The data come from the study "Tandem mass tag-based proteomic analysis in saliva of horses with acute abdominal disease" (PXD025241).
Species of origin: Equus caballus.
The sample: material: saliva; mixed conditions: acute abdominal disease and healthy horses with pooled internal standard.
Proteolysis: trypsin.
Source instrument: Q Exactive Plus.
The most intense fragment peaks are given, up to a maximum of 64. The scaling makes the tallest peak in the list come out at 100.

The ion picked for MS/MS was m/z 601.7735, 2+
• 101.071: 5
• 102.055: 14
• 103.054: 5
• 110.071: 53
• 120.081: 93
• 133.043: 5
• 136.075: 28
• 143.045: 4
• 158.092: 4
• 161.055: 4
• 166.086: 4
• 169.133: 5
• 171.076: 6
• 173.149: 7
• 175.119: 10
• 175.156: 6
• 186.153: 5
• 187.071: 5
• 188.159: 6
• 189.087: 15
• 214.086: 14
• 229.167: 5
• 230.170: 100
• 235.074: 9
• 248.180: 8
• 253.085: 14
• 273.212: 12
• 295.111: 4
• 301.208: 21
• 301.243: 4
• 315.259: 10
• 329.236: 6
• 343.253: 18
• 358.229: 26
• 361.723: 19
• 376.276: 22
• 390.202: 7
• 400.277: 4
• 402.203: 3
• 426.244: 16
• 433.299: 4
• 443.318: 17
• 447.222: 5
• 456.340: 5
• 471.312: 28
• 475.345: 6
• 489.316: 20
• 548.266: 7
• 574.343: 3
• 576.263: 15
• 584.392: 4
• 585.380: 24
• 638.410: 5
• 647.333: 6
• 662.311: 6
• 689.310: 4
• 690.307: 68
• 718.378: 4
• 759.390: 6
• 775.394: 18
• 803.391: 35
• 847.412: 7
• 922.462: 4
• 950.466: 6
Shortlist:
* [TMT6plex]-C[Carbamidomethyl]GENLFM[Oxidation]S (99%)
Chemical formula: C47[13C]4H80N11[15N]O17S2 | Precursor error: +1.2 ppm | Bonds covered: 6 of 7 | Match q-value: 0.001 | Residues the ladder does not order: M7-S8
Explained peaks:
230.170 cleaved tag
120.081 imm(F)
690.307 b4
803.391 b5
775.394 a5
189.087 y2-CH4SO
576.263 b3
102.055 imm(E)
253.085 y2
235.074 y2-H2O
390.202 b1
548.266 a3
662.311 a4
950.466 b6
447.222 b2
133.043 imm(C(cam))
922.462 a6